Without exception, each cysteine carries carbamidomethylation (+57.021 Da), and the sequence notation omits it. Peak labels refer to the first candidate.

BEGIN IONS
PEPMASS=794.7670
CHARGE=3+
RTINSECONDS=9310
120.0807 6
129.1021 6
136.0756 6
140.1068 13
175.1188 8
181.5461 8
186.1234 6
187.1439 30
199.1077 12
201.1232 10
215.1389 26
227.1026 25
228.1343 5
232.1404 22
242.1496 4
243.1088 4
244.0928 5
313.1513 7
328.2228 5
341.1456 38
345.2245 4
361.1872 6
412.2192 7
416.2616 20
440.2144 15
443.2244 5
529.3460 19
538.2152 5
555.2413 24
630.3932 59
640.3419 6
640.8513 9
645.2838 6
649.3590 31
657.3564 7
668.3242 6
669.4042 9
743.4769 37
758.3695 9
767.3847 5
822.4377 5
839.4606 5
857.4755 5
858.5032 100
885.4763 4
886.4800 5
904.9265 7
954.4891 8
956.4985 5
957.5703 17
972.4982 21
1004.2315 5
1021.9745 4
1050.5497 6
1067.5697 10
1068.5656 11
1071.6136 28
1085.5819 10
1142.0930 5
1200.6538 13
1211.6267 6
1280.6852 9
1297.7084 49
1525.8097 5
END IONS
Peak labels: 175.1188 = y1, 232.1404 = y2, 416.2616 = y3, 529.3460 = y4, 630.3932 = y5, 743.4769 = y6, 858.5032 = y7, 957.5703 = y8, 1071.6136 = y9, 1200.6538 = y10, 1297.7084 = y11, 649.3590 = y11^2+, 1525.8097 = y13, 215.1389 = b2, 328.2228 = b3, 657.3564 = b6, 857.4755 = b8, 972.4982 = b9, 1085.5819 = b10, 1280.6852 = y11-17, 640.8513 = y11-17^2+, 839.4606 = b8-18, 954.4891 = b9-18, 1067.5697 = b10-18, 1068.5656 = b10-17, 187.1439 = a2, 199.1077 = internal PE-28, 201.1232 = internal LS, 227.1026 = internal PE, 242.1496 = internal K[+56.0262]G, 243.1088 = internal NQ, 244.0928 = internal EN, 341.1456 = internal PEN, 440.2144 = internal PENV, 443.2244 = internal LSNQ, 555.2413 = internal PENVD, 668.3242 = internal PENVDI
Top hit: TILSNQTVDIPENVDITLK[+56.0262]GR, probability 90%
Mods: propionylation on K19
Formula: C103H176N28O36
Mass error: -0.4 ppm
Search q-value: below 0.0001
Species: Homo sapiens
Order not fixed by the main ion series: T1-I2, S4-Q6, T7-V8

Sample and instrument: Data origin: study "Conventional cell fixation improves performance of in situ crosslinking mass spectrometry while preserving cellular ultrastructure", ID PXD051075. The study's record names Escherichia coli and Homo sapiens. Experimental condition: strain: A549; material: cells; treatment: 4% formaldehyde fixation; dose: 1 mM labeling reagent; time: 30 min labeling; medium: Ham's F-12K with 10% FBS. Enzymatic digestion was performed using trypsin. These are HCD spectra acquired on Orbitrap Eclipse.